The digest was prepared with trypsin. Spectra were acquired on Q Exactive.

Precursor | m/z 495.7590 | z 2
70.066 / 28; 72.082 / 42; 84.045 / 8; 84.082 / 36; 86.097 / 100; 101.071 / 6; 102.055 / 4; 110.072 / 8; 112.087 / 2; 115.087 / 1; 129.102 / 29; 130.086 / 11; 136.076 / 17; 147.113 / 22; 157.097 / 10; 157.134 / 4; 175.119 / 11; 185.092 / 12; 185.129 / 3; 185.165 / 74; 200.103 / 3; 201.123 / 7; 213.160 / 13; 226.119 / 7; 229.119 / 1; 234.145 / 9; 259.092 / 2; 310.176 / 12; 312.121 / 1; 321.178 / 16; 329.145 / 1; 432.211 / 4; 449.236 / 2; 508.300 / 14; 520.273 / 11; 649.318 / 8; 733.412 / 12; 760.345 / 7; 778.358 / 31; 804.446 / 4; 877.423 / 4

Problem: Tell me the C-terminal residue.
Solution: K (lysine).

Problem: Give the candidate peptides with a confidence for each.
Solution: LVEEAQSSK
Assignment confidence: 99%
Competing matches: none

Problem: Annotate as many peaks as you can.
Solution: 86.097 (Imm-L/I), 185.165 (a2), 72.082 (Imm-V), 84.082 (Imm-K-NH3), 778.358 (y7), 129.102 (y1-H2O), 147.113 (y1), 321.178 (y3), 213.160 (b2), 130.086 (y1-NH3), 520.273 (y5), 234.145 (y2), 649.318 (y6), 84.045 (Imm-E-H2O), 201.123 (int. VE-CO), 760.345 (y7-H2O), 101.071 (Imm-Q), 432.211 (y4-NH3), 877.423 (y8), 102.055 (Imm-E), 200.103 (int. AQ), 259.092 (int. EE), 449.236 (y4), 329.145 (int. EAQ), 229.119 (int. VE)

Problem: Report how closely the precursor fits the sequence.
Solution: With a calculated m/z of 495.7587, the error comes to +0.5 ppm.

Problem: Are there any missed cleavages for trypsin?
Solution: No missed cleavages.